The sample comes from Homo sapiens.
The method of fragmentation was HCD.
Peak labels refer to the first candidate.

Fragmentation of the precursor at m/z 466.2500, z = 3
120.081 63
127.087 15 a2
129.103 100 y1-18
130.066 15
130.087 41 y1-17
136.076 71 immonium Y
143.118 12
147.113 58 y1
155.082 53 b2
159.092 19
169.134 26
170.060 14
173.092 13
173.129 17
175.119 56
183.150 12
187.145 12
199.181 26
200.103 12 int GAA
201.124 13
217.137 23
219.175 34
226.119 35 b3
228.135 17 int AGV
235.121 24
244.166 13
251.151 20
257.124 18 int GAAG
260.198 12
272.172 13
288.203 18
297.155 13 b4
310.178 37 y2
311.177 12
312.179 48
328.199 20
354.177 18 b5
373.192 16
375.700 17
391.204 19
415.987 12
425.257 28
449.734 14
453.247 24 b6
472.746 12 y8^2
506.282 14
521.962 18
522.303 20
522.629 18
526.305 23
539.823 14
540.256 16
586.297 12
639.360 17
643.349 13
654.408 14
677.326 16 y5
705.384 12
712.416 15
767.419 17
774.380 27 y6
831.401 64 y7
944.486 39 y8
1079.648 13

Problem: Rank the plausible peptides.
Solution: {"PGAAGVLGPHTEYK": "90%"}

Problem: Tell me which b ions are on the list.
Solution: b2, b3, b4, b5 and b6.

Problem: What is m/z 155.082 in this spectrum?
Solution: m/z: 155.082 | Ion: b2 | Description: the first 2 residues (PG), charge 1+

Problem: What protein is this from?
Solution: Thiamine-triphosphatase (THTPA, Q9BU02), residues 67 to 80.

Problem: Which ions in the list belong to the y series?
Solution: y1, y2, y5, y6, y7 and y8.